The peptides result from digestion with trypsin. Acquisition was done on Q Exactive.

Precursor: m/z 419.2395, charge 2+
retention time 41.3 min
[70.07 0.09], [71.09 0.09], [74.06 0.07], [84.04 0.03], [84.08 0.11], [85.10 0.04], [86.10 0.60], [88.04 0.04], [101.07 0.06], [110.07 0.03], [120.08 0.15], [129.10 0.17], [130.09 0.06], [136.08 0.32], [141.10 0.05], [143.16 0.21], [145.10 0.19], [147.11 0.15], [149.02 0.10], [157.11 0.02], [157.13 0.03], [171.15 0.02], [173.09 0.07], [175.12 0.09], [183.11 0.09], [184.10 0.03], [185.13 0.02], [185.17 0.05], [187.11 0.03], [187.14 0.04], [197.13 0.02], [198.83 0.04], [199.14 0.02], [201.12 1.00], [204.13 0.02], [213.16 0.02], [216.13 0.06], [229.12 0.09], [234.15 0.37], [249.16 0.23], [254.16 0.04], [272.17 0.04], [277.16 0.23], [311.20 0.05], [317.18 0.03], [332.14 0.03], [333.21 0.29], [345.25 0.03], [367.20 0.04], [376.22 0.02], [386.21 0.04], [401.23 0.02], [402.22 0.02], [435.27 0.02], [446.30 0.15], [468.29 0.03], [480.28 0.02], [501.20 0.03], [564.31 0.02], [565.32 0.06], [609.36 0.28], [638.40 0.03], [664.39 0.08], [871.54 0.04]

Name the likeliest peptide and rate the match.
DLYIVSK
Match confidence: 99%

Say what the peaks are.
imm(K-NH3) = 84.08, imm(L/I) = 86.10, a1+ = 88.04, y1-H2O+ = 129.10, y1-NH3+ = 130.09, imm(Y) = 136.08, y1+ = 147.11, internal-IV-CO = 185.17, internal-VS = 187.11, a2+ = 201.12, internal-IV = 213.16, y2-H2O+ = 216.13, b2+ = 229.12, y2+ = 234.15, internal-LY-CO = 249.16, internal-LY = 277.16, y3+ = 333.21, internal-YIV = 376.22, y4+ = 446.30, y5+ = 609.36

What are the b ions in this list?
b2.

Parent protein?
Aldo/keto reductase (FUT82_00960, A0A0B7GYV5, Treponema phagedenis), residues 74 to 80.